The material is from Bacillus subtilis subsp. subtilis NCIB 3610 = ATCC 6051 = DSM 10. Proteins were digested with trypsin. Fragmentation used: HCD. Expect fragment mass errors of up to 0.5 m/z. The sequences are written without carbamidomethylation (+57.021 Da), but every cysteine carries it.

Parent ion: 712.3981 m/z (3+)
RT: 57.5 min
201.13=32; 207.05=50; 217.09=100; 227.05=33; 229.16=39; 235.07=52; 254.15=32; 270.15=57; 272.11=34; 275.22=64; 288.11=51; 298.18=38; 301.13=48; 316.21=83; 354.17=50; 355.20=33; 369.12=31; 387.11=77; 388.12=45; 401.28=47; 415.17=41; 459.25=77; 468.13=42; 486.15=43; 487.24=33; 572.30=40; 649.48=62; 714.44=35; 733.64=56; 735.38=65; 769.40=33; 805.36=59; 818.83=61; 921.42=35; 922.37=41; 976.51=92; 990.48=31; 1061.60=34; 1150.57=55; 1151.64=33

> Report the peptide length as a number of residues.
19 residues.

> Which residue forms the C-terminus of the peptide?
It is lysine (K).

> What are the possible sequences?
IASEVVATTLNDWYIAIKK, probability 99%

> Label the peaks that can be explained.
272.11 is b3, 275.22 is y2, 401.28 is b4, 459.25 is y4, 572.30 is y5, 733.64 is y12(2+), 735.38 is y6, 769.40 is y13(2+), 818.83 is y14(2+), 921.42 is y7, 976.51 is y17(2+), 1150.57 is y9, 1151.64 is y9 iso1